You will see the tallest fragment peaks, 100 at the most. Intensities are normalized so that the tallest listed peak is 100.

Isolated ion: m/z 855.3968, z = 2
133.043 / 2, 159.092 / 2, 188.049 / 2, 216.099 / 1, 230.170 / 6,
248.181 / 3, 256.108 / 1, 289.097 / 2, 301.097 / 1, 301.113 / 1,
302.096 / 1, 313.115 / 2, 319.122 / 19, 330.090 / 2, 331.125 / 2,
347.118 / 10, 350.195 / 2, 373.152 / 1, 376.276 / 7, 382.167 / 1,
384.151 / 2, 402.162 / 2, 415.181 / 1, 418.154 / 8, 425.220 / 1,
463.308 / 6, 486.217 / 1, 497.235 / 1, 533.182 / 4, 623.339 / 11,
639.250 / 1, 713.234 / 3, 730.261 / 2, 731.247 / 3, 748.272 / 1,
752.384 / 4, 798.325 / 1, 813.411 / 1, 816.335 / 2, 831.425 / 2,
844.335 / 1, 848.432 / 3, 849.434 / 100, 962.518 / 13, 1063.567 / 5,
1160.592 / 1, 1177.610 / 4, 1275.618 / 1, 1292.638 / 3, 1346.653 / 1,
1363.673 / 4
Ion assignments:
mz,ion
849.434,y5
319.122,a2
962.518,y6
623.339,y3
347.118,b2
418.154,b3
376.276,y1
230.170,cleaved tag
463.308,y2
1063.567,y7
752.384,y4
533.182,b4
1177.610,y8
1363.673,y10
1292.638,y9
731.247,b6-NH3
730.261,b6-H2O
133.043,a1
402.162,int. ADNT
313.115,int. DNT-H2O
831.425,y5-H2O
331.125,int. DNT
159.092,immonium W
1275.618,y9-NH3
1160.592,y8-NH3
1346.653,y10-NH3
844.335,b7-NH3
216.099,int. NT
373.152,int. WAD
748.272,b6
301.113,int. ADN
Best match: C(cam)WADNTLPEC(cam)SK(tmt) - confident
Modified residues: carbamidomethylation on C1, carbamidomethylation on C10 and a TMT 6/10/11-plex tag on K12; Elemental formula: C69[13C]4H113N18[15N]O24S2; Cleavages seen: 10 of 11; Protein match: Afamin (Afm, O89020); Location: 77-88; Species: Mus musculus; Precursor neutral mass: 1708.779 Da; Order taken from the database: C1-W2

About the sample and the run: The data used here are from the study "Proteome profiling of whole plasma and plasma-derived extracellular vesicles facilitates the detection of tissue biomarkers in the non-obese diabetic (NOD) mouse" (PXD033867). The sample comes from Mus musculus. Plasma from pre-diabetic NOD mice (a type 1 diabetes model) was profiled as whole depleted plasma and as plasma-derived extracellular vesicle fractions. The aim was to test whether parallel analysis increases proteome depth and helps find tissue-enriched proteins. The enzyme used for digestion was trypsin. Instrument: Q Exactive HF (fragmentation by HCD).